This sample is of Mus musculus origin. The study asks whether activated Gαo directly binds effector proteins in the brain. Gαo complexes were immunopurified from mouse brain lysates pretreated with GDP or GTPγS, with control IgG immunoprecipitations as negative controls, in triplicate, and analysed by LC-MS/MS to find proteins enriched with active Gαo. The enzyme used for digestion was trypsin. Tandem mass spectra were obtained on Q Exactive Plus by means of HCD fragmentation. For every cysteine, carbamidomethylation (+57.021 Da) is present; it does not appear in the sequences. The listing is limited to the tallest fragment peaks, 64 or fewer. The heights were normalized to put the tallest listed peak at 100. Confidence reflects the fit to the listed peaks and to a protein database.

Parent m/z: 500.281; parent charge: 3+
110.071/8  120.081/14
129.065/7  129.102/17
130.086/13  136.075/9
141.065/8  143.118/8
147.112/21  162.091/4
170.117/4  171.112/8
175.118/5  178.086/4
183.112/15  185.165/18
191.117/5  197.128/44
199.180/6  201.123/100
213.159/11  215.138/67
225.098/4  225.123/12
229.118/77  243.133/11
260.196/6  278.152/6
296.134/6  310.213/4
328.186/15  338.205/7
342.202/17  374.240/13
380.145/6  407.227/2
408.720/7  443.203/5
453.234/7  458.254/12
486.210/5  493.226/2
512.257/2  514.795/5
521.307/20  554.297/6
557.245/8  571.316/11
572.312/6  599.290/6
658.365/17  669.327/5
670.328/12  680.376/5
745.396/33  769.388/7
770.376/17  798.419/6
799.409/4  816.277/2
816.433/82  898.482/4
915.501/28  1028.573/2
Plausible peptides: {"ELLDLVASHFNLK": "99%"}
Backbone bonds with an ion: 11 of 12
Neutral mass: 1497.821 Da
Matched peaks: 110.071 = imm(H), 120.081 = imm(F), 129.102 = y1-H2O, 130.086 = y1-NH3, 143.118 = internal VA-CO, 147.112 = y1, 171.112 = internal VA, 185.165 = internal LV-CO, 201.123 = internal LD-CO, 213.159 = internal LV, 215.138 = a2, 225.098 = internal SH, 225.123 = b2-H2O, 229.118 = internal LD, 243.133 = b2, 260.196 = y2, 296.134 = internal ASH, 328.186 = internal DLV, 338.205 = b3-H2O, 342.202 = internal LLD, 374.240 = y3, 408.720 = y7++, 443.203 = internal ASHF, 453.234 = b4-H2O, 458.254 = y8++, 486.210 = internal SHFN, 512.257 = internal HFNL, 514.795 = y9++, 521.307 = y4, 554.297 = b10-H2O++, 572.312 = y10++, 658.365 = y5, 745.396 = y6, 798.419 = y7-H2O, 799.409 = y7-NH3, 816.433 = y7, 898.482 = y8-NH3, 915.501 = y8